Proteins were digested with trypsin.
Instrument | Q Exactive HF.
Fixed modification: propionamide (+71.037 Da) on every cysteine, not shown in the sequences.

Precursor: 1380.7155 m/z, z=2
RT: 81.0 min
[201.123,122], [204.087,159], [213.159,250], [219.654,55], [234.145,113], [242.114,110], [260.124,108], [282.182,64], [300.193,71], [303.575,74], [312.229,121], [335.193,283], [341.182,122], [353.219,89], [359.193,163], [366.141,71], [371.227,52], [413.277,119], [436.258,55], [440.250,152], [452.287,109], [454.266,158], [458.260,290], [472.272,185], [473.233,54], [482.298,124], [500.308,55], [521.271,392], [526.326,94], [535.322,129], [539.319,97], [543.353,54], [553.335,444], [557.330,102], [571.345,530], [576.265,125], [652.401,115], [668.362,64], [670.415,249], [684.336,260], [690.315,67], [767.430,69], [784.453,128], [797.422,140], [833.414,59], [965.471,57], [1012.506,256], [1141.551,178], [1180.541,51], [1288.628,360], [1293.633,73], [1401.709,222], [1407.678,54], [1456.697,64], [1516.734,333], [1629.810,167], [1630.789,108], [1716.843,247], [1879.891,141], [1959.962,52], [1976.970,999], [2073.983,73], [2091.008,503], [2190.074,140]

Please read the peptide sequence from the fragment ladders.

The precursor, m/z 1380.7155 with charge state 2+, has neutral mass 2759.416 Da.

y series, reading in from the C-terminus, initial value water plus a proton (19.018):
y2 234.145: +215.127 = tentatively K + S, order unknown
y3 335.193: +101.048 = T
y4 521.271: +186.078 = W
y5 684.336: +163.065 = Y
y6 797.422: +113.086 = L/I
y8 1012.506: +215.084 = tentatively N + T, or Q + S, order unknown
y9 1141.551: +129.045 = E
y10 1288.628: +147.077 = F
y11 1401.709: +113.081 = L/I
y12 1516.734: +115.025 = D
y13 1629.810: +113.076 = L/I
y14 1716.843: +87.033 = S
y15 1879.891: +163.048 = Y
y ion 2190.074: +310.183 = a gap (residues unknown)
Subtracting the last y ion from MH+: 570.35 = a gap (residues unknown)

Take a proton (1.007) as the start and read the b series from the N-terminus:
b2 213.159: +212.152 = tentatively L/I + V, order unknown
b3 312.229: +99.070 = V
b4 413.277: +101.048 = T
b5 500.308: +87.031 = S
b6 571.345: +71.037 = A
b7 670.415: +99.070 = V
b8 784.453: +114.038 = N

Across the two ladders, b 784.453 to the complement of y 1879.891: 97.09 = P

These singly charged ions give only part of the sequence: [212.152]VTSAVNPYSLDLFE[215.084]LYWT[215.127]. Leu and Ile weigh the same, so both are written L.

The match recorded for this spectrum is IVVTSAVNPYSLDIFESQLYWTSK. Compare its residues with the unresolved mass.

The gap of 212.152 is IV, calculated 212.152.
The gap of 215.084 is SQ, calculated 215.091.
The gap of 215.127 is SK, calculated 215.127.
Total: 2759.406 Da calculated, 2759.416 Da from the precursor.

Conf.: 0.99
Peak labels:
| m/z | ion |
|---|---|
| 201.123 | internal VT |
| 213.159 | b2 |
| 234.145 | y2 |
| 242.114 | internal TSA-H2O |
| 260.124 | internal TSA |
| 282.182 | internal VVT-H2O |
| 300.193 | internal VVT |
| 312.229 | b3 |
| 335.193 | y3 |
| 359.193 | internal VTSA |
| 413.277 | b4 |
| 482.298 | b5-H2O |
| 500.308 | b5 |
| 521.271 | y4 |
| 543.353 | a6 |
| 553.335 | b6-H2O |
| 571.345 | b6 |
| 576.265 | internal PYSLD |
| 652.401 | b7-H2O |
| 670.415 | b7 |
| 684.336 | y5 |
| 767.430 | b8-NH3 |
| 784.453 | b8 |
| 797.422 | y6 |
| 1012.506 | y8 |
| 1141.551 | y9 |
| 1288.628 | y10 |
| 1401.709 | y11 |
| 1516.734 | y12 |
| 1629.810 | y13 |
| 1716.843 | y14 |
| 1879.891 | y15 |
| 1959.962 | y16-NH3 |
| 1976.970 | y16 |
| 2073.983 | y17-NH3 |
| 2091.008 | y17 |
| 2190.074 | y18 |